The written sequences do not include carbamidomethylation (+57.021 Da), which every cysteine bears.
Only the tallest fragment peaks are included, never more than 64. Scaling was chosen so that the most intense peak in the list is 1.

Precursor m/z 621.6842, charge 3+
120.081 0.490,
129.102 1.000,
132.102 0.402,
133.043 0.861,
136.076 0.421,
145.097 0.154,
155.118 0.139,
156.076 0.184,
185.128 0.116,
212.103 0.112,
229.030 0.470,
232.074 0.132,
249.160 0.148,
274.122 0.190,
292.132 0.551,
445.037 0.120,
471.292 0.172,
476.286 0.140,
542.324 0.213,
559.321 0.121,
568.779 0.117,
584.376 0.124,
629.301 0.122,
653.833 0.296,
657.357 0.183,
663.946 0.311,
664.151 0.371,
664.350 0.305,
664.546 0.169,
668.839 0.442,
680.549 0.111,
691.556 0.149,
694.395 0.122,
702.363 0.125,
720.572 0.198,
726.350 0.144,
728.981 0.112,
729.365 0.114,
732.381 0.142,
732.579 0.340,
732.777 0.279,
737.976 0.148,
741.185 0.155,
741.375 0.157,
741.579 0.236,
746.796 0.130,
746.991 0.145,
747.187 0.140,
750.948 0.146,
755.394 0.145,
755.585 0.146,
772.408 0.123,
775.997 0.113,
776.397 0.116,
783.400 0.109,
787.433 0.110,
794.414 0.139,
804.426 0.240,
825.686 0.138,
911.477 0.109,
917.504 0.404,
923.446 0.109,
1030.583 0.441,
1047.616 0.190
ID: KISVNDFIIKASALACL
Conf.: 0.99
Alternative assignments: n/a
Molecular formula: C84H143N21O24S; Theoretical neutral mass: 1862.0336 Da; Mass error: -1.5 ppm; Share of listed intensity explained: 30%; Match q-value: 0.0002; Protein match: Dihydrolipoyllysine-residue acetyltransferase component of pyruvate dehydrogenase complex, mitochondrial (DLAT, P10515); Protein positions: 473-489
Matched peaks:
mz,ion
120.081,imm(F)
132.102,y1
133.043,imm(C(cam))
274.122,y2-H2O
292.132,y2
542.324,b5
657.357,b6
694.395,b13^2
750.948,b14^2
804.426,b7
917.504,b8
1030.583,b9

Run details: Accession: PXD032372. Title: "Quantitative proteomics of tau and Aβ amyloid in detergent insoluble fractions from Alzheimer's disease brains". The sample was taken from Homo sapiens. For digestion, Lys-N was used. Note that the data were acquired on Orbitrap Eclipse with HCD fragmentation.